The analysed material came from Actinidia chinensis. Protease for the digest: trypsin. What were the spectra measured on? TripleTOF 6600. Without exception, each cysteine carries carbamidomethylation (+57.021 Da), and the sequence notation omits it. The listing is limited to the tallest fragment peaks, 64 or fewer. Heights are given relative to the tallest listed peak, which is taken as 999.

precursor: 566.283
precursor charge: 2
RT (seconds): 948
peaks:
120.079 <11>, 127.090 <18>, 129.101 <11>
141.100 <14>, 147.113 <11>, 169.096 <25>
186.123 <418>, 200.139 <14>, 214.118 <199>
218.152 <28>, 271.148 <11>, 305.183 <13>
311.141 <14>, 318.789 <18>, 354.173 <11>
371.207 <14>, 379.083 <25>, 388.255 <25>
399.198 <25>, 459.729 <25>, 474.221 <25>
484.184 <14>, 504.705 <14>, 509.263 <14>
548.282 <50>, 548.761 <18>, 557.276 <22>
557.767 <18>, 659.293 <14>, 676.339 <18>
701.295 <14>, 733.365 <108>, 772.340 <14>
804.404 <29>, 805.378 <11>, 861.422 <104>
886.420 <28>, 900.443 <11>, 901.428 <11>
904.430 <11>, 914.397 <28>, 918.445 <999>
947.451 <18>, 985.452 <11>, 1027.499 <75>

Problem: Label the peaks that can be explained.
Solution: {"147.113": "y1+ +K", "218.152": "y2+ +A", "388.255": "y4+ +GI", "548.282": "y5+ +C", "676.339": "y6+ +Q", "733.365": "y7+ +G", "804.404": "y8+ +A", "861.422": "y9+ +G", "918.445": "y10+ +G", "459.729": "y10++", "509.263": "y11++ +V", "214.118": "b2+ +NV", "399.198": "b5+ +GGA", "985.452": "b11+", "129.101": "y1-H2O+", "200.139": "y2-H2O+", "901.428": "y10-NH3+", "186.123": "a2+", "557.276": "precursor-H2O++", "557.767": "precursor-NH3++"}

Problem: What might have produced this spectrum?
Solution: NVGGAGQCGIAK
Estimated confidence: 0.99